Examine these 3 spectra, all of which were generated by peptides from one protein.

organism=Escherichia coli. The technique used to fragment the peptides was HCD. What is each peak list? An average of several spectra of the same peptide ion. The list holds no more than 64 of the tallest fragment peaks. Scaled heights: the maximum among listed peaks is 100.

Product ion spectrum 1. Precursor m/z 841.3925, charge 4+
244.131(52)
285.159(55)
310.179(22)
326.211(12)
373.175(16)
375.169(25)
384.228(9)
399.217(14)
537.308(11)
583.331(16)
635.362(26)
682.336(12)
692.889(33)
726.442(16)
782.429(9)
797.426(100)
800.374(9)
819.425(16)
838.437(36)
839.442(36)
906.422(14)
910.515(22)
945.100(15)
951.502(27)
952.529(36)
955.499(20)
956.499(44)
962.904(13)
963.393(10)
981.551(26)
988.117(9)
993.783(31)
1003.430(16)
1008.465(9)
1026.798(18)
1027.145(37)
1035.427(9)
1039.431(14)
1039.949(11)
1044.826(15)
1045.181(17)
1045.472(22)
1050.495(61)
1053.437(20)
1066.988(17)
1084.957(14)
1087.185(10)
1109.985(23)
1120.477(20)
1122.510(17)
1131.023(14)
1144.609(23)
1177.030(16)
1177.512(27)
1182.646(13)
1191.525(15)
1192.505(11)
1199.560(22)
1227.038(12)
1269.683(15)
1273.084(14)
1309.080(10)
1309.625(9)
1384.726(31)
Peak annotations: 285.159 = b3+; 310.179 = y2+; 375.169 = internal PYN; 384.228 = b4+; 399.217 = y6++; 537.308 = y4+; 797.426 = y6+; 906.422 = y22+++; 910.515 = y7+; 962.904 = b17-H2O++; 963.393 = b17-NH3++; 981.551 = y8+; 993.783 = y24+++; 1026.798 = y25+++; 1027.145 = y25+++ 13C; 1050.495 = y26+++; 1053.437 = b18++; 1066.988 = y17++; 1109.985 = b19++; 1122.510 = y18-NH3++; 1131.023 = y18++; 1144.609 = y9+; 1191.525 = b20++; 1199.560 = y19++; 1227.038 = b21++; 1273.084 = y20++
Best match: NVAVFDTAFHQTMPEESYLYALPYNLYK with a potassium ion in place of a proton (+37.956 Da) (unlocalised)
Confidence: 99%

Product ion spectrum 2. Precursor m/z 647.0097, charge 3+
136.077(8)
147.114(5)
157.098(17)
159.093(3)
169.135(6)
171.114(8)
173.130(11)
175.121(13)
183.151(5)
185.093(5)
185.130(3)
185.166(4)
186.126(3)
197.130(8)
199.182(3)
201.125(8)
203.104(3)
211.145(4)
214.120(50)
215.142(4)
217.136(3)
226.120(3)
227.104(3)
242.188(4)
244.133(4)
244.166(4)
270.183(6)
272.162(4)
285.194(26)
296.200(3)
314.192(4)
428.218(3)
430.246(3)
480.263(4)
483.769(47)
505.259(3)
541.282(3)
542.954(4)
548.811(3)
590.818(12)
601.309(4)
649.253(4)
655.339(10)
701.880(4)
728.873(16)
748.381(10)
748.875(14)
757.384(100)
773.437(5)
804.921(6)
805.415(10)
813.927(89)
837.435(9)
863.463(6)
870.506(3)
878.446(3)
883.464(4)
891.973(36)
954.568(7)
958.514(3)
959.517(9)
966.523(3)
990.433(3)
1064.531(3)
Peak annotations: 157.098 = b1+; 171.114 = internal LG; 175.121 = y1+; 185.130 = internal LA; 186.126 = a2+; 214.120 = b2+; 270.183 = internal GVL; 285.194 = a3+; 483.769 = y8++; 541.282 = y9++; 542.954 = y14+++; 590.818 = y10++; 655.339 = y11++; 728.873 = y12++; 748.381 = y13-H2O++; 748.875 = y13-NH3++; 757.384 = y13++; 804.921 = y14-H2O++; 805.415 = y14-NH3++; 813.927 = y14++; 863.463 = y15++; 883.464 = y16-NH3++; 891.973 = y16++; 966.523 = y8+; 1064.531 = y9-NH3+
Best match: [Carbamyl]-LGVLGFEVDHERNLAAR
Confidence: 99%

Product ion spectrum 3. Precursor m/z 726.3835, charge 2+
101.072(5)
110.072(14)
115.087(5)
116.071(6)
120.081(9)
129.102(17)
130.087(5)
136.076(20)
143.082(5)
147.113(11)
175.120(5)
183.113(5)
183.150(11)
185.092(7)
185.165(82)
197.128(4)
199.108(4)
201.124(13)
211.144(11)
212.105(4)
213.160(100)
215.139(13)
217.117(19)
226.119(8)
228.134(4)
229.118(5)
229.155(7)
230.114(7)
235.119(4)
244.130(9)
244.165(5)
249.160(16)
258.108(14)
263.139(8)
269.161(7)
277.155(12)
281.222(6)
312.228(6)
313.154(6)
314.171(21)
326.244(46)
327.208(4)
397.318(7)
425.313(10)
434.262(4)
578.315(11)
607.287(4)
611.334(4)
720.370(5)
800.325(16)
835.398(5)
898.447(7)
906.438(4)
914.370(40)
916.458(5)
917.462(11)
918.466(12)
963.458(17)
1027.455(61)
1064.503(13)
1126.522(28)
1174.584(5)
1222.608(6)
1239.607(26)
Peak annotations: 129.102 = y1-H2O+; 130.087 = y1-NH3+; 147.113 = y1+; 183.113 = internal SL-H2O; 185.165 = a2+; 201.124 = internal SL; 213.160 = b2+; 228.134 = internal LN; 312.228 = internal VLV; 326.244 = b3+; 327.208 = internal VLN; 397.318 = a4+; 425.313 = b4+; 434.262 = y4+; 578.315 = y6+; 800.325 = y7+; 914.370 = y8+; 1027.455 = y9+; 1126.522 = y10+; 1239.607 = y11+
Best match: LVLVLNC[Cysteinyl]GSSSLK
Confidence: 99%

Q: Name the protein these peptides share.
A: Acetate kinase (ackA, P0A6A3).

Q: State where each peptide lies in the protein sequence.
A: LVLVLNCGSSSLK (5-17), NVAVFDTAFHQTMPEESYLYALPYNLYK (145-172), LGVLGFEVDHERNLAAR (349-365).

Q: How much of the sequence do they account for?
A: Of the 400 residues in the protein, the peptides cover 58, or 14%.